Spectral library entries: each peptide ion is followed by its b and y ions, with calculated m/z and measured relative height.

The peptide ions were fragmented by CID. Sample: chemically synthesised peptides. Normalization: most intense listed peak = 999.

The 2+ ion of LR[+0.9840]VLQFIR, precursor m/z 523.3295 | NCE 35
175.119	50	y1
271.176	280	b2
288.203	60	y2
370.245	290	b3
388.245	50	y6++
435.271	160	y3
436.274	30	b7++
466.787	70	y7++
483.329	60	b4
563.330	220	y4
611.388	30	b5
676.414	559	y5
758.456	30	b6
775.482	999	y6
871.540	30	b7

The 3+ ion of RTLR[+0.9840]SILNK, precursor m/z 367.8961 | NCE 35
129.582	50	b2++
147.113	120	y1
187.624	20	y3++
244.166	160	y4++
258.156	80	b2
261.156	90	y2
264.666	480	b4++
287.682	250	y5++
308.182	240	b5++
371.240	60	b3
374.240	999	y3
421.266	180	b7++
422.766	60	y7++
473.290	240	y8++
478.288	949	b8++
487.324	460	y4
528.325	120	b4
574.356	599	y5
615.357	100	b5

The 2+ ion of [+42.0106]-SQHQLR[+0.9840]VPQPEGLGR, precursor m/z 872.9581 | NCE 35
395.167	40	b3
402.246	50	y4
523.226	150	b4
628.341	210	y6
636.310	170	b5
744.408	60	y13++
756.400	20	y7
757.392	10	b13++
793.395	70	b6
853.453	999	y8
892.464	240	b7
952.521	430	y9
1109.606	100	y10
1117.575	100	b9
1222.690	90	y11
1343.670	30	b11
1350.749	40	y12
1513.776	20	b13

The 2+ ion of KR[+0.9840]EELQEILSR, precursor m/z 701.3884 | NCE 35
262.151	80	y2
286.187	30	b2
373.214	20	y6++
375.235	120	y3
393.211	10	b6++
415.230	10	b3
429.756	20	y7++
457.733	40	b7++
488.319	80	y4
494.277	10	y8++
514.275	30	b8++
544.273	30	b4
558.798	20	y9++
570.817	30	b9++
614.333	70	b10++
617.362	140	y5
637.341	180	y10++
657.357	80	b5
745.420	150	y6
785.415	30	b6
858.504	120	y7
914.458	40	b7
987.547	200	y8
1027.542	60	b8
1116.589	999	y9
1140.626	20	b9
1227.658	40	b10
1273.675	140	y10

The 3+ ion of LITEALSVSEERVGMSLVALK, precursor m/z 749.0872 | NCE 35
227.175	20	b2
457.266	10	b4
528.303	30	b5
537.329	20	y10++
601.850	50	y11++
630.419	20	y6
641.387	50	b6
664.856	80	b12++
666.371	70	y12++
709.887	140	y13++
714.391	70	b13++
728.419	170	b7
759.421	90	y14++
761.459	20	y7
802.937	140	y15++
808.422	20	b15++
818.480	60	y8
827.487	30	b8
859.479	220	y16++
894.998	170	y17++
908.480	20	b17++
914.519	30	b9
917.549	40	y9
958.014	20	b18++
959.519	110	y18++
993.532	20	b19++
1010.043	999	y19++
1050.074	20	b20++
1066.585	20	y20++

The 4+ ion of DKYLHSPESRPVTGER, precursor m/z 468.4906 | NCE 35
175.119	100	y1
244.129	70	b2
248.794	30	b6+++
272.156	10	y7+++
301.167	10	y8+++
304.162	10	y2
329.171	290	b5++
344.181	10	y9+++
361.183	20	y3
372.687	490	b6++
376.532	679	y10+++
405.542	470	y11+++
407.193	60	b3
407.730	20	y7++
437.554	130	b11+++
451.246	659	y8++
462.231	150	y4
485.735	30	b8++
488.923	130	y13+++
504.260	20	b13+++
515.767	120	y9++
520.277	60	b4
529.251	10	b9++
543.278	989	y14+++
561.299	130	y5
564.294	999	y10++
566.281	240	b15+++
585.976	30	y15+++
607.810	340	y11++
657.336	140	b5
658.352	90	y6
676.339	60	y12++
744.367	60	b6

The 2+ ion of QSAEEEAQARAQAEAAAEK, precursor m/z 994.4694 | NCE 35
347.193	320	y3
416.178	30	b4
418.230	270	y4
489.267	739	y5
545.220	50	b5
586.271	30	b11++
618.309	190	y6
622.323	40	y12++
650.300	20	b12++
657.842	280	y13++
674.263	60	b6
689.346	390	y7
722.363	440	y14++
745.300	80	b7
750.340	80	b14++
785.858	230	b15++
786.884	759	y15++
817.405	150	y8
821.377	180	b16++
851.406	170	y16++
856.895	200	b17++
873.358	60	b8
886.924	450	y17++
888.442	360	y9
921.417	999	b18++
930.440	400	y18++
944.396	80	b9
1044.543	260	y10
1100.497	160	b10
1115.580	390	y11
1171.534	170	b11
1243.639	300	y12
1299.592	290	b12
1314.676	500	y13
1370.630	230	b13
1443.719	200	y14
1499.672	529	b14
1570.709	310	b15
1572.761	130	y15
1641.746	340	b16
1701.804	40	y16
1712.783	260	b17
1772.841	20	y17
1841.826	110	b18
1859.873	10	y18

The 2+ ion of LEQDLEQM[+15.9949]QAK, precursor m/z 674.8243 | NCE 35
218.150	50	y2
243.134	130	b2
346.208	70	y3
371.193	130	b3
375.676	20	y6++
432.218	20	y7++
486.219	150	b4
493.244	370	y4
553.761	999	y9++
599.304	330	b5
618.282	110	y10++
621.302	559	y5
728.346	250	b6
750.345	819	y6
856.405	110	b7
863.429	270	y7
978.456	539	y8
1003.440	100	b8
1106.515	260	y9
1131.499	120	b9
1202.536	230	b10

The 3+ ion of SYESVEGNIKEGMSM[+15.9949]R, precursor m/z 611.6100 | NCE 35
251.103	120	b2
380.145	60	b3
409.186	20	y3
427.697	30	y7++
467.177	20	b4
484.239	20	y8++
540.227	10	y4
541.260	30	y9++
554.269	20	b10++
566.246	40	b5
569.771	100	y10++
597.248	50	y5
634.292	190	y11++
683.826	60	y12++
695.288	30	b6
726.291	40	y6
727.342	500	y13++
791.864	999	y14++
979.437	20	b9

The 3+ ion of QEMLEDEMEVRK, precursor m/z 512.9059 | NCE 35
201.645	10	y3++
258.108	30	b2
303.214	30	y2
331.686	130	y5++
396.208	260	y6++
402.282	80	y3
453.721	420	y7++
502.233	40	b4
518.242	200	y8++
531.325	110	y4
574.784	999	y9++
631.276	30	b5
640.305	779	y10++
662.365	40	y5
695.802	50	b11++
704.826	50	y11++
746.303	20	b6
791.408	20	y6
875.345	10	b7

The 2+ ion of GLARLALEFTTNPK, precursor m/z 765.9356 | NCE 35
242.150	20	b3
244.166	280	y2
358.208	80	y3
398.251	60	b4
418.711	10	y7++
459.256	50	y4
486.287	50	b9++
510.772	10	y9++
511.335	30	b5
536.811	50	b10++
560.304	110	y5
567.314	20	y10++
582.372	120	b6
587.335	10	b11++
644.356	50	b12++
645.364	10	y11++
680.883	70	y12++
692.883	40	b13++
695.456	170	b7
707.372	200	y6
737.425	30	y13++
824.499	360	b8
836.415	80	y7
949.499	100	y8
971.567	170	b9
1020.536	60	y9
1072.615	140	b10
1133.620	80	y10
1173.663	210	b11
1287.706	999	b12
1289.721	130	y11